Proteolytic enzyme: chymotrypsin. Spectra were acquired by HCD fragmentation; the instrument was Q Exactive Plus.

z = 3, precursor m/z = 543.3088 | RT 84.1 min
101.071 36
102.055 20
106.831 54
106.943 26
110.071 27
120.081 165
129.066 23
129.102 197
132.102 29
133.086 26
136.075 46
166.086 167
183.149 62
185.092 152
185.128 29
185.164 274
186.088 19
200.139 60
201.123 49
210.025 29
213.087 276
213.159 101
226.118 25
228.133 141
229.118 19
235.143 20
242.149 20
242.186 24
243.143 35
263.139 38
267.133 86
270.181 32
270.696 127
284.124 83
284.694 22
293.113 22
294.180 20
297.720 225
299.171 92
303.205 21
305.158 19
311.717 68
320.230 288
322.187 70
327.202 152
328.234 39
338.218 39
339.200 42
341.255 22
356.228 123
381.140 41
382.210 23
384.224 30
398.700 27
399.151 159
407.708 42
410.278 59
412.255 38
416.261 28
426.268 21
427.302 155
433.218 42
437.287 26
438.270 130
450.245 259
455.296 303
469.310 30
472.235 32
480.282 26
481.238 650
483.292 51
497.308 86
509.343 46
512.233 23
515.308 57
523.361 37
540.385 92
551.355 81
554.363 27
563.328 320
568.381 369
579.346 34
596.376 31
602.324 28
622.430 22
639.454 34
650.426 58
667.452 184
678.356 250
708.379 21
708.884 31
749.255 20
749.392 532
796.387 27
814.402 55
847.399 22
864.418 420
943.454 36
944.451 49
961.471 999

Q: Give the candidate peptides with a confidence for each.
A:
1. VIKNLVPDADIQRF | 0.99

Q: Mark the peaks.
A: {"166.09": "y1", "322.19": "y2", "450.25": "y3", "563.33": "y4", "678.36": "y5", "749.39": "y6", "864.42": "y7", "961.47": "y8", "481.24": "y8^2", "708.38": "y12^2", "213.16": "b2", "341.26": "b3", "455.30": "b4", "568.38": "b5", "284.69": "b5^2", "667.45": "b6", "305.16": "y2-17", "433.22": "y3-17", "847.40": "y7-17", "943.45": "y8-18", "944.45": "y8-17", "472.24": "y8-18^2", "437.29": "b4-18", "438.27": "b4-17", "551.36": "b5-17", "650.43": "b6-17", "185.16": "a2", "427.30": "a4", "540.39": "a5", "639.45": "a6", "185.09": "PD-28 internal", "200.14": "NL-28 internal", "201.12": "DI-28 internal", "213.09": "PD internal", "228.13": "NL internal", "229.12": "DI internal", "242.15": "IQ internal", "242.19": "IK internal", "243.14": "KN internal", "284.12": "PDA internal", "327.20": "NLV internal", "356.23": "IKN internal", "399.15": "PDAD internal", "469.31": "IKNL internal", "512.23": "PDADI internal", "101.07": "immonium Q", "120.08": "immonium F", "708.88": "y12^2 M+1"}